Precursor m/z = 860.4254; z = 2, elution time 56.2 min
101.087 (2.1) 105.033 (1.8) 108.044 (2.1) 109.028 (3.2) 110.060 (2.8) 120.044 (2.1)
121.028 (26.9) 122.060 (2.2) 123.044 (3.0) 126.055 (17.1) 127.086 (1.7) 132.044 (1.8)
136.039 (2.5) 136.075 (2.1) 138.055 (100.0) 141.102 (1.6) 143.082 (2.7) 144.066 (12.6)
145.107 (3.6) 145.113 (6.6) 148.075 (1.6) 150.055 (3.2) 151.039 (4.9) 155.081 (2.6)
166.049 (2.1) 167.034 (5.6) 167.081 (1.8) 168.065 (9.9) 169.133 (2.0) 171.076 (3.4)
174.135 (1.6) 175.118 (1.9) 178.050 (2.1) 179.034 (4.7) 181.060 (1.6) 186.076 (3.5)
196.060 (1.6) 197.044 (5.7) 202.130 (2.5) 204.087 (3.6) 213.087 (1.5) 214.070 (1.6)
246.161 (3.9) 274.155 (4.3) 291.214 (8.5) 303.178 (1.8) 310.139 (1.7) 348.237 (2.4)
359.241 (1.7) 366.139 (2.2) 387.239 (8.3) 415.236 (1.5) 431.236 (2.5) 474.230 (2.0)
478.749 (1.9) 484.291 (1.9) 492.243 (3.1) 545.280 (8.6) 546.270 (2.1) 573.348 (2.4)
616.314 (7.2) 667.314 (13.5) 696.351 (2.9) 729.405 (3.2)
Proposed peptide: [iTRAQ4plex]-ELPPDQAEYC[Propionamide]IAR
Confidence: possible, 40%
Also possible: anything else [possible, 60%]
Assignments:
y11^2: 667.314
b2: 387.239
b1: 274.155
y2: 246.161
y5: 696.351
imm(Y): 136.075
b3: 484.291
y1: 175.118
y3: 359.241

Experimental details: The biological material was derived from Homo sapiens. Cleaved with trypsin. Acquired on LTQ Orbitrap with HCD.